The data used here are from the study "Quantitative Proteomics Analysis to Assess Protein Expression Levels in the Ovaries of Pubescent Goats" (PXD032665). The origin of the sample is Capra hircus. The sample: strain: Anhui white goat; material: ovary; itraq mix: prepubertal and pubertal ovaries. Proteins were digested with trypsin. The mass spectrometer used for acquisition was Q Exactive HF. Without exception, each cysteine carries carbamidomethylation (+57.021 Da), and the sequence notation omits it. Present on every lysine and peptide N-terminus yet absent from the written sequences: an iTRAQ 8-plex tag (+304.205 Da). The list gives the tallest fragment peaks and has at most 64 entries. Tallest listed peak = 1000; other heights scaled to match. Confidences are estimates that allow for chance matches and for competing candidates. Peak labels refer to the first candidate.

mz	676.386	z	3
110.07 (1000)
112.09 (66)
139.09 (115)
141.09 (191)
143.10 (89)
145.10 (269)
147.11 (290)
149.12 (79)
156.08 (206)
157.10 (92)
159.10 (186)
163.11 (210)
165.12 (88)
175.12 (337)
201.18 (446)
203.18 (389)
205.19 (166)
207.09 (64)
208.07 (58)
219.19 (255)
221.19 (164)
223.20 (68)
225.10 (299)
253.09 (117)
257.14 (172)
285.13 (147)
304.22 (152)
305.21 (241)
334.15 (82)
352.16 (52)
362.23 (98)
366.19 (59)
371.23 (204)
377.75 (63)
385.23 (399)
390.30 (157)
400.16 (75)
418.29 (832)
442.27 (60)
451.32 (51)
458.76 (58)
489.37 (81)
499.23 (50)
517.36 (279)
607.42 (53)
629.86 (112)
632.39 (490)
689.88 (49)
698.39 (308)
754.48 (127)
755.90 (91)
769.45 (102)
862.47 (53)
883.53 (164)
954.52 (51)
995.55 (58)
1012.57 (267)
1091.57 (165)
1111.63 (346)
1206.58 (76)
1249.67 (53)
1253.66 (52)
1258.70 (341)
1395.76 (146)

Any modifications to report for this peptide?
Yep: deamidation on N3.

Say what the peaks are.
y1	175.12
y2	607.42
y3	754.48
y3(2+)	377.75
y4	883.53
y4(2+)	442.27
y5	1012.57
y6	1111.63
y7	1258.70
y7(2+)	629.86
y8	1395.76
y8(2+)	698.39
y9(2+)	755.90
b1	418.29
b2	517.36
b3	632.39
b4	769.45
b4(2+)	385.23
b5(2+)	458.76
a1	390.30
a2	489.37
int. N(deam)H-CO	225.10
int. N(deam)H	253.09
int. HF-CO	257.14
int. HF	285.13
int. VN(deam)H	352.16
int. N(deam)HF	400.16
imm(H)	110.07
imm(R-NH3)	112.09

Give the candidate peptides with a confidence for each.
LVN(deam)HFVEEFKR - near certain, 99%

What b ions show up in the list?
b1, b2, b3, b4 and b5.

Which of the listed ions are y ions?
y1, y2, y3, y4, y5, y6, y7, y8 and y9.

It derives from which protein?
Heat shock protein 70 (HSP70, H2DGR1), residues 237 to 247; number of other genes with the same peptide: 3.